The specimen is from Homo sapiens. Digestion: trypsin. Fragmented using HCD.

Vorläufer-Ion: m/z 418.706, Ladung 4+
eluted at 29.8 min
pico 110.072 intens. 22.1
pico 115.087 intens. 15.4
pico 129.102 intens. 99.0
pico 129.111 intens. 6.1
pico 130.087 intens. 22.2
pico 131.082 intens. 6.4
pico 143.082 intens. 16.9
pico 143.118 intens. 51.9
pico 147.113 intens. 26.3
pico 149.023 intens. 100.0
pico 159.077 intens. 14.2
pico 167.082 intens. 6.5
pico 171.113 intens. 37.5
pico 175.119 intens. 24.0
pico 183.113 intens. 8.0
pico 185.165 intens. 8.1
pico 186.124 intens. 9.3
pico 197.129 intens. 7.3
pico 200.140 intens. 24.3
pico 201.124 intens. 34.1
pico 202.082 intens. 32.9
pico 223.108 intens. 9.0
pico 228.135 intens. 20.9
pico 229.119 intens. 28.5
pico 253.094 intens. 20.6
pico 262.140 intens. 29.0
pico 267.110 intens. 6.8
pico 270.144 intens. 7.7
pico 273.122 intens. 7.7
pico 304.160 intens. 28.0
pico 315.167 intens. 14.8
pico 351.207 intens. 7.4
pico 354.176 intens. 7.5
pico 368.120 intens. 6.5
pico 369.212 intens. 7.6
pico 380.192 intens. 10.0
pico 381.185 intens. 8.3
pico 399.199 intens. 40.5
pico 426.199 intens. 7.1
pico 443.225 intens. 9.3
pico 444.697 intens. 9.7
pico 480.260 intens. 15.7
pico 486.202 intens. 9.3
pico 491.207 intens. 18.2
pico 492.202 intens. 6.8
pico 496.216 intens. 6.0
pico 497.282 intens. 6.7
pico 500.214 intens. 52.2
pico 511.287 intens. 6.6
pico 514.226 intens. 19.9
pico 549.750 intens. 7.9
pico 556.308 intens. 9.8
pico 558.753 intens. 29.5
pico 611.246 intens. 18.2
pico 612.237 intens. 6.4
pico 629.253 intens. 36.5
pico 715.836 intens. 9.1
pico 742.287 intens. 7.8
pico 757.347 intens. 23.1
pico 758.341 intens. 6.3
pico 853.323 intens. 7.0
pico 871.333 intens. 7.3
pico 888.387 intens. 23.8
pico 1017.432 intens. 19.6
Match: VAASNIVQ[+0.9840]MKDDHDK
Match confidence: 99%
Molecular formula: C69H114N20O26S | Monoisotopic mass: 1670.7934 Da | Cleavages seen: 12 of 14 | From protein: Proteasome subunit beta type-2 (PSMB2, P49721) | Protein positions: 20-34 | Taxon: Homo sapiens | Order not shown by the fragments: V1-A2, S4-N5
Peak labels:
- 129.10: y1-H2O
- 500.21: y8-H2O(2+)
- 143.12: a2
- 399.20: y3
- 171.11: b2
- 629.25: y5
- 201.12: internal VQ[+0.9840]-CO
- 202.08: internal SN
- 558.75: y9(2+)
- 262.14: y2
- 229.12: internal VQ[+0.9840]
- 147.11: y1
- 200.14: internal NI-CO
- 888.39: y7
- 757.35: y6
- 130.09: y1-NH3
- 110.07: imm. H
- 228.14: internal NI
- 253.09: internal DH
- 514.23: y4
- 1017.43: y8
- 611.25: y5-H2O
- 143.08: internal AA
- 115.09: internal AA-CO
- 315.17: internal SNI
- 159.08: internal AS
- 556.31: b6
- 444.70: y7(2+)
- 443.23: b5
- 715.84: y12(2+)
- 381.19: y3-H2O
- 549.75: y9-H2O(2+)
- 273.12: internal ASN
- 426.20: b5-NH3
- 368.12: internal DDH
- 131.08: internal AS-CO
- 496.22: y4-H2O